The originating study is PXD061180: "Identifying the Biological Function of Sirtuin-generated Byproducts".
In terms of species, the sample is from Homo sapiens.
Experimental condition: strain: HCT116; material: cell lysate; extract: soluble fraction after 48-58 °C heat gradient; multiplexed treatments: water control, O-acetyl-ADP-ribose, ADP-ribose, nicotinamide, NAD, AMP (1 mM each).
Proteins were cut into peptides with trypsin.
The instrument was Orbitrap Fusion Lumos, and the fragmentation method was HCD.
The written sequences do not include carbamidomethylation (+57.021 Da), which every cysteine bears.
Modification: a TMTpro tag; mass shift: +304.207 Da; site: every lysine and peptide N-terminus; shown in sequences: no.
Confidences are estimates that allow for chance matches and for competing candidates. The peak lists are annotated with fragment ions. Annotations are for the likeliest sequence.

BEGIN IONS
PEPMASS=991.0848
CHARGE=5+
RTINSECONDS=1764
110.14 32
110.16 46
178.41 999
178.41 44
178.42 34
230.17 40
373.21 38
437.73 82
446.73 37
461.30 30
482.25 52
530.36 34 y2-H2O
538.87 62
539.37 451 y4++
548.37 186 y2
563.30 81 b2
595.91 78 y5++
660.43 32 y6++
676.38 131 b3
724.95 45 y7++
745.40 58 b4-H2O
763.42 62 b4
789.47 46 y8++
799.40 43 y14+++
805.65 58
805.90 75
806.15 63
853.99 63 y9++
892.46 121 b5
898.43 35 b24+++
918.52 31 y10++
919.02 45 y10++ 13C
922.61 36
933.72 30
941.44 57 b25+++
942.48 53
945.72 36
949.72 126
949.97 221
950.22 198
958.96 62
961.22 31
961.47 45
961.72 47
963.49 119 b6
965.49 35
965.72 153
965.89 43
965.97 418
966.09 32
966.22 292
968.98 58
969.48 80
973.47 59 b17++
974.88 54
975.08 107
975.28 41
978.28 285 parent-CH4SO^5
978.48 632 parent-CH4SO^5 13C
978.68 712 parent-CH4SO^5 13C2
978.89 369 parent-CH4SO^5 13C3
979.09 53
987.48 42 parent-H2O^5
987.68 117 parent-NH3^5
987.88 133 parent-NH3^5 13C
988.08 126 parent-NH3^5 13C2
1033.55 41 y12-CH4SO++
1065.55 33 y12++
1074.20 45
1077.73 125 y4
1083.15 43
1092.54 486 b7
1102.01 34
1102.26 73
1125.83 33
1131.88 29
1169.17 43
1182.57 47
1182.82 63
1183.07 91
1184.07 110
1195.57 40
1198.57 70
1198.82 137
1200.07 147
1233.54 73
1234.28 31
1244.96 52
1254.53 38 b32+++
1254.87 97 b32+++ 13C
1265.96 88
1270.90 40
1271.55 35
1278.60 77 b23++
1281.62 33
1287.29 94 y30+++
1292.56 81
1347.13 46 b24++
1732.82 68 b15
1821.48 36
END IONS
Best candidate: EEISEAEPGGGSLGDGRPPEESAHEM[Oxidation]M[Oxidation]EEEEEIPKPK
ID confidence: 99%
Alternative assignments: -
Chemical formula: C190[13C]21H335N47[15N]6O78S2 | Monoisotopic mass: 4950.3845 Da | Matched intensity: 49% | From protein: Eukaryotic peptide chain release factor GTP-binding subunit ERF3A (GSPT1, P15170) | Location: 25-61 | Species: Homo sapiens | Neutral mass: 4950.388 Da | Order not fixed by the main ion series: E1-E2, P8-D15, G16-R17, P18-A23, P34-K35, P36-K37